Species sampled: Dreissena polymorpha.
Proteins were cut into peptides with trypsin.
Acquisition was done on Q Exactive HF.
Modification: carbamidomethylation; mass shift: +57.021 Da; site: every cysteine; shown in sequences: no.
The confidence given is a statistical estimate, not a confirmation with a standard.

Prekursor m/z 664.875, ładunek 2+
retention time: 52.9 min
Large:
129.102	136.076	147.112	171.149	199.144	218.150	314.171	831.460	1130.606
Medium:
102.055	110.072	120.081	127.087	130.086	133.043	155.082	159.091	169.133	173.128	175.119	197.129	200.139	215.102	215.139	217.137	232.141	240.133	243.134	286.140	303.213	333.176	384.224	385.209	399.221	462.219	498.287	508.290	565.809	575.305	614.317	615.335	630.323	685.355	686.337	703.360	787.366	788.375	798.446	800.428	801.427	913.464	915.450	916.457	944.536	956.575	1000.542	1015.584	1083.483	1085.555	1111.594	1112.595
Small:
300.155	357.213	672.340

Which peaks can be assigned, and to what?
102.055 imm(E) | 129.102 y1-H2O+ | 130.086 y1-NH3+ | 147.112 y1+ | 171.149 a2+ | 199.144 b2+ | 200.139 y2-H2O+ | 215.102 internal VD | 215.139 internal IE-CO | 218.150 y2+ | 243.134 internal IE | 286.140 internal VDA | 300.155 internal DAL | 314.171 b3+ | 333.176 y3+ | 357.213 a4+ | 385.209 b4+ | 399.221 internal VDAL | 462.219 y4+ | 498.287 b5+ | 508.290 y9++ | 565.809 y10++ | 575.305 y5+ | 615.335 y11++ | 685.355 y6-H2O+ | 686.337 y6-NH3+ | 703.360 y6+ | 831.460 y7+ | 944.536 y8+ | 1015.584 y9+ | 1111.594 b10+ | 1112.595 y10-H2O+ | 1130.606 y10+

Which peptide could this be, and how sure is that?
VVDALKQIEDAK
Posterior probability: 99%

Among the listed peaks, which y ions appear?
y1, y2, y3, y4, y5, y6, y7, y8, y9, y10 and y11.

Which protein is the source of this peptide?
C1q domain-containing protein (DPMN_133676, A0A9D4FUS3), residues 5 to 16.

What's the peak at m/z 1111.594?
The peak at m/z 1111.594 comes from b10+, that is, the first 10 residues (VVDALKQIED), charge 1+.

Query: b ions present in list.
b2, b3, b4, b5 and b10.